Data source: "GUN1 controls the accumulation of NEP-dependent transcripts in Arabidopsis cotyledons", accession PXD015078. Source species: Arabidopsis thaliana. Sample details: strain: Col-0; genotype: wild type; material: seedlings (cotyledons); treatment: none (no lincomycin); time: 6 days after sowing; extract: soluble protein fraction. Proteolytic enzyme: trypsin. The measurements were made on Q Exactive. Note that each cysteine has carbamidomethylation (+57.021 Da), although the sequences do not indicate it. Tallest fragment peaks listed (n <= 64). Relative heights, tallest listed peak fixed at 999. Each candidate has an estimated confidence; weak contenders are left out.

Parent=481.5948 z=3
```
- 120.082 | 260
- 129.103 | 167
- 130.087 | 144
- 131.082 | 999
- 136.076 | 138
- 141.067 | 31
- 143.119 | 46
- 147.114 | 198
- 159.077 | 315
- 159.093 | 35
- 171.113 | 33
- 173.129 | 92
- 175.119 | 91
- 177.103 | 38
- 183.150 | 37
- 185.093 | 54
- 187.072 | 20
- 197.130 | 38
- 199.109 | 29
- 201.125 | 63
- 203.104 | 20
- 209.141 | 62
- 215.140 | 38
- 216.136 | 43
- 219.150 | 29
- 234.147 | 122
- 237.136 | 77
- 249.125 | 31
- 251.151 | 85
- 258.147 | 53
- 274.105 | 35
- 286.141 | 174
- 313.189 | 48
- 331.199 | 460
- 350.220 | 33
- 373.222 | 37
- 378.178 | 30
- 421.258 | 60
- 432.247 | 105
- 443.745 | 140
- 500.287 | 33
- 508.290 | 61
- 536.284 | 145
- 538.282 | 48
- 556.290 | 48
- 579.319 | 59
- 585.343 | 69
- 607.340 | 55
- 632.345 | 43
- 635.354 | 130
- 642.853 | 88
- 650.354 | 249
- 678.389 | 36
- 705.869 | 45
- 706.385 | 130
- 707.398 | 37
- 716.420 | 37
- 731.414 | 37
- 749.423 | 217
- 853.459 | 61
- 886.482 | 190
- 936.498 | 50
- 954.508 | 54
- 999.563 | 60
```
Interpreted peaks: [(147.114, "y1 +K"), (234.147, "y2 +S"), (331.199, "y3 +P"), (432.247, "y4 +T"), (579.319, "y5 +F"), (650.354, "y6 +A"), (749.423, "y7 +V"), (886.482, "y8 +H"), (443.745, "y8^2+"), (999.563, "y9 +L"), (500.287, "y9^2+"), (585.343, "y11^2+ +GL"), (642.853, "y12^2+ +D"), (159.077, "b2 +SA"), (274.105, "b3 +D"), (129.103, "y1-H2O"), (130.087, "y1-NH3"), (216.136, "y2-H2O"), (313.189, "y3-H2O"), (632.345, "y6-H2O"), (731.414, "y7-H2O"), (141.067, "b2-H2O"), (131.082, "a2"), (143.119, "int GL-CO"), (171.113, "int GL"), (185.093, "int PS"), (187.072, "int AD"), (199.109, "int TP"), (209.141, "int HV-CO"), (237.136, "int HV"), (249.125, "int FT"), (251.151, "int LH"), (286.141, "int DGL"), (350.220, "int LHV"), (421.258, "int GLLH"), (120.082, "imm F")]
Sequence: SADGLLHVAFTPSK [almost certain]
Molecular formula: C65H103N17O20
Theoretical neutral mass: 1441.7565 Da
Intensity explained: 74%
Stretches of unproven order: S1-A2, G4-L5